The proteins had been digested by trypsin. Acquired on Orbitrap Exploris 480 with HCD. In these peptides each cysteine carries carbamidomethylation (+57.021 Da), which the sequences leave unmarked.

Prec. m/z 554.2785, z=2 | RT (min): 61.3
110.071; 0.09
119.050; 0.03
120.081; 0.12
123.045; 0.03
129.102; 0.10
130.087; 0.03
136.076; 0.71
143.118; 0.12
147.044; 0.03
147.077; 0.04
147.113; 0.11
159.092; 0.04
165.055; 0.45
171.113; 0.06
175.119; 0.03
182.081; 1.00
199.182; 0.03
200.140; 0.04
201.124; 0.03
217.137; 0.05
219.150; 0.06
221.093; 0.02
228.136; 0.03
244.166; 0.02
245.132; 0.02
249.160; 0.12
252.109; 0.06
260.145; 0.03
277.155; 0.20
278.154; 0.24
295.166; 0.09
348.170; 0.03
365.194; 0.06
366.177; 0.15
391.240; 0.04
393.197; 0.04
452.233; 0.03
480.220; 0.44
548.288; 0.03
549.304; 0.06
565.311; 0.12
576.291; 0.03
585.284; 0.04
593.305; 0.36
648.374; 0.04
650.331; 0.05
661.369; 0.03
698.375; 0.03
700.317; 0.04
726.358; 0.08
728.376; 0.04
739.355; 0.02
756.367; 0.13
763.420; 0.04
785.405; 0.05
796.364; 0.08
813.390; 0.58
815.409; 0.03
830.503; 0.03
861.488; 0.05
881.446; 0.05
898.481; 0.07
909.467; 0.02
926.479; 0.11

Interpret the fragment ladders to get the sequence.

Precursor: m/z 554.2785; charge: 2+; neutral mass: 1106.542 Da.

The b ions, taken from the N-terminus, build up from a proton (1.007):
b 366.177: +365.170 = a gap, not read here
b 480.220: +114.043 = N
b 593.305: +113.085 = L/I
b 756.367: +163.062 = Y
b 813.390: +57.023 = G
b 926.479: +113.089 = L/I
Interval from the last b ion to the full peptide (MH+ less H2O): 163.06 = Y

These singly charged ions give only part of the sequence: {365.170}NLYGLY. Mass does not tell L from I, so L stands for either.

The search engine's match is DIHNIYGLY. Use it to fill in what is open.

The gap of 365.170 is DIH, calculated 365.170.
Peptide mass: 1106.540 Da (calculated).

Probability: 0.99
Fragment ions: 182.081 = y1, 136.076 = imm. Y, 813.390 = b7, 480.220 = b4, 593.305 = b5, 277.155 = y2-H2O, 366.177 = b3, 756.367 = b6, 565.311 = a5, 143.118 = int. GL-CO, 926.479 = b8, 110.071 = imm. H, 295.166 = y2, 796.364 = b7-NH3, 898.481 = a8, 365.194 = int. IHN, 252.109 = int. HN, 171.113 = int. GL, 728.376 = a6, 200.140 = int. NI-CO, 228.136 = int. NI, 348.170 = b3-H2O, 201.124 = a2, 221.093 = int. YG